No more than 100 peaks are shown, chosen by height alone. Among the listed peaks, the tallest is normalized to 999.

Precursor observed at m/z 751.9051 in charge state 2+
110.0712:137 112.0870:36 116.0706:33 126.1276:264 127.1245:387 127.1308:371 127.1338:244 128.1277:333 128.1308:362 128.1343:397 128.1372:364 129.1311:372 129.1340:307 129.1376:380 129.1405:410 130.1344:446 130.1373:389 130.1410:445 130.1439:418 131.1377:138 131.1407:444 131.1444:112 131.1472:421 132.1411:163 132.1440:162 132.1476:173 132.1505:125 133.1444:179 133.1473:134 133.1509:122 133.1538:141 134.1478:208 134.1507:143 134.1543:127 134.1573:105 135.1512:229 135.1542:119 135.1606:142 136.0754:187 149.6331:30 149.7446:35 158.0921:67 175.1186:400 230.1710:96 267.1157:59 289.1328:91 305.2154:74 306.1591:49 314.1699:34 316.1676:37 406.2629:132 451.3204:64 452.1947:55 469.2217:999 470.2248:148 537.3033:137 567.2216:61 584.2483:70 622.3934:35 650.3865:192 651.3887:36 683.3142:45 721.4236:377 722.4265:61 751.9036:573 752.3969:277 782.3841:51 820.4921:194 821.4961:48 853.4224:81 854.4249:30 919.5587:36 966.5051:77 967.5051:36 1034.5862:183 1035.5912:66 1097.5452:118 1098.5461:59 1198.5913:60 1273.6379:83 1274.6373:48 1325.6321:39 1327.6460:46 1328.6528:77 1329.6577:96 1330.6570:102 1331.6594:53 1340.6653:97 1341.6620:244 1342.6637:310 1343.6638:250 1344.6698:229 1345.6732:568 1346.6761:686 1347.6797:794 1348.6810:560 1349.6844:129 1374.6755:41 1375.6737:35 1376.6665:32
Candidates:
* (tmtpro)-TMLAVVDYMR (near certain, 99%)
Elemental formula: C60[13C]7H112N14[15N]2O18S2
Intensity explained: 73%
Bond coverage: 9 of 9
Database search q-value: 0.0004
Source protein: Serine-protein kinase ATM (ATM, Q13315)
Location: 1908-1917
Species: Homo sapiens
Order not fixed by the main ion series: none
Matched peaks:
* 469.2217 = y(3)
* 751.9036 = precursor++
* 130.1344 = reporter ion
* 130.1410 = reporter ion
* 131.1407 = reporter ion
* 131.1472 = reporter ion
* 130.1439 = reporter ion
* 129.1405 = reporter ion
* 175.1186 = y(1)
* 128.1343 = reporter ion
* 130.1373 = reporter ion
* 127.1245 = reporter ion
* 129.1376 = reporter ion
* 721.4236 = b(4)
* 129.1311 = reporter ion
* 127.1308 = reporter ion
* 128.1372 = reporter ion
* 128.1308 = reporter ion
* 128.1277 = reporter ion
* 129.1340 = reporter ion
* 126.1276 = reporter ion
* 127.1338 = reporter ion
* 135.1512 = reporter ion
* 134.1478 = reporter ion
* 820.4921 = b(5)
* 650.3865 = b(3)
* 136.0754 = immonium Y
* 1034.5862 = b(7)
* 133.1444 = reporter ion
* 132.1476 = reporter ion
* 132.1411 = reporter ion
* 132.1440 = reporter ion
* 470.2248 = y(3) 13C
* 134.1507 = reporter ion
* 135.1606 = reporter ion
* 133.1538 = reporter ion
* 131.1377 = reporter ion
* 537.3033 = b(2)
* 133.1473 = reporter ion
* 406.2629 = b(1)
* 134.1543 = reporter ion
* 132.1505 = reporter ion
* 133.1509 = reporter ion
* 135.1542 = reporter ion
* 1097.5452 = y(9)
* 131.1444 = reporter ion
* 134.1573 = reporter ion
* 289.1328 = y(2)-NH3
* 853.4224 = y(7)
* 966.5051 = y(8)
* 305.2154 = intact tag
* 584.2483 = y(4)
* 158.0921 = y(1)-NH3
* 1035.5912 = b(7) 13C
* 722.4265 = b(4) 13C
* 567.2216 = y(4)-NH3
* 1098.5461 = y(9) 13C
* 452.1947 = y(3)-NH3
* 782.3841 = y(6)
* 306.1591 = y(2)
* 821.4961 = b(5) 13C
* 683.3142 = y(5)
* 316.1676 = int. MLA
* 919.5587 = b(6)
* 967.5051 = y(8) 13C
* 651.3887 = b(3) 13C
* 112.0870 = immonium R-NH3
* 622.3934 = a(3)
* 314.1699 = int. VVD
* 854.4249 = y(7) 13C

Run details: The biological source of the sample is Homo sapiens. Sample conditions: material: cells. For digestion, trypsin was used. Peptides were fragmented with HCD.